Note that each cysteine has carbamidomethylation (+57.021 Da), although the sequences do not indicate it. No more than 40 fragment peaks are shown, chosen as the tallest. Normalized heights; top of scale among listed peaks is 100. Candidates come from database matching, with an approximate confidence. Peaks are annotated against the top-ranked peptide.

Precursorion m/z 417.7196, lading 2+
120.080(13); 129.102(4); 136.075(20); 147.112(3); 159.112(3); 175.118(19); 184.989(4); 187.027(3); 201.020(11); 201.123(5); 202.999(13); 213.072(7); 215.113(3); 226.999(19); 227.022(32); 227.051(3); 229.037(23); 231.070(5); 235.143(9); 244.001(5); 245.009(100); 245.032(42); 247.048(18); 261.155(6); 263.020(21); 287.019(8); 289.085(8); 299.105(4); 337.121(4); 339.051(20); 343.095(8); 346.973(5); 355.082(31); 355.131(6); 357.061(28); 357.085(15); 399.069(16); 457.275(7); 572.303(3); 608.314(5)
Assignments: 129.10 = y1-H2O, 136.08 = Imm-Y, 147.11 = y1, 235.14 = a2, 261.16 = y2, 457.28 = y4, 572.30 = y5
Matches:
#1 YVDPVNK | 0.75

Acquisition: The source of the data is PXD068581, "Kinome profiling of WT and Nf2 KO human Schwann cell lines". The sample was obtained from Homo sapiens. Sample details: strain: hTERT ipn02.3 2lambda Schwann cell line; material: cultured Schwann cells; genotype: NF2 knockout; clone: NF2 knockout clone 3; medium: DMEM with 10% fetal bovine serum; extract: multiplexed kinase inhibitor bead (MIB) enrichment. The proteins underwent trypsin digestion. Instrument and fragmentation method: Q Exactive HF, HCD.